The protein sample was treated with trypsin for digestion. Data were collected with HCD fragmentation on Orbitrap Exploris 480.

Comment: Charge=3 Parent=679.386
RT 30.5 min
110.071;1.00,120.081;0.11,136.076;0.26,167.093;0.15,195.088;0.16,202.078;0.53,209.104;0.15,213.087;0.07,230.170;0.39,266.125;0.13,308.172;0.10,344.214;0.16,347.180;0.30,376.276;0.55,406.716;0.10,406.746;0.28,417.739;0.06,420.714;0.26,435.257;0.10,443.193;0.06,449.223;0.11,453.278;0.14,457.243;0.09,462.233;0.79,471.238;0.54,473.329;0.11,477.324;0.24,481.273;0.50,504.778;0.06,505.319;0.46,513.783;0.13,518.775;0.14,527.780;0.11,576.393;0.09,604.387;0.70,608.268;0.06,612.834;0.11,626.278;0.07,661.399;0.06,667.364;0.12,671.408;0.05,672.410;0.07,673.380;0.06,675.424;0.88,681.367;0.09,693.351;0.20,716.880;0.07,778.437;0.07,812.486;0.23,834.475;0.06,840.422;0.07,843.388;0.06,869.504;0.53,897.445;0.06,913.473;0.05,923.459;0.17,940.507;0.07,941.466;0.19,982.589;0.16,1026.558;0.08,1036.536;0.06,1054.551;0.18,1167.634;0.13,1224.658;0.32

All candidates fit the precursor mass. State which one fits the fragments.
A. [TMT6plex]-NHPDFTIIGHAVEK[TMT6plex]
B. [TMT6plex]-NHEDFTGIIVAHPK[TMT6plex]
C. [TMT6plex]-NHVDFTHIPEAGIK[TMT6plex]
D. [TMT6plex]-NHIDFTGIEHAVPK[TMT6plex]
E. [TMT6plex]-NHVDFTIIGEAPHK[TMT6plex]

A fits best.

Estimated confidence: probable
Identified fragments:
ion	m/z
y1	376.276
y2	505.319
y3	604.387
y4	675.424
y5	812.486
y5++	406.746
y6	869.504
y6++	435.257
y7	982.589
y12++	778.437
b1	344.214
b2	481.273
b4	693.351
b4++	347.180
b5	840.422
b5++	420.714
b6	941.466
b6++	471.238
b7	1054.551
b7++	527.780
b8	1167.634
b9	1224.658
b9++	612.834
b10++	681.367
b11++	716.880
b6-H2O	923.459
b6-H2O++	462.233
b7-H2O	1036.536
b7-H2O++	518.775
a2	453.278
a6	913.473
a7	1026.558
precursor-H2O+++	673.380
int GH-CO	167.093
int GH	195.088
int HA	209.104
int PD	213.087
int GHA	266.125
int IGH	308.172
imm(H)	110.071
imm(F)	120.081
whole tag	230.170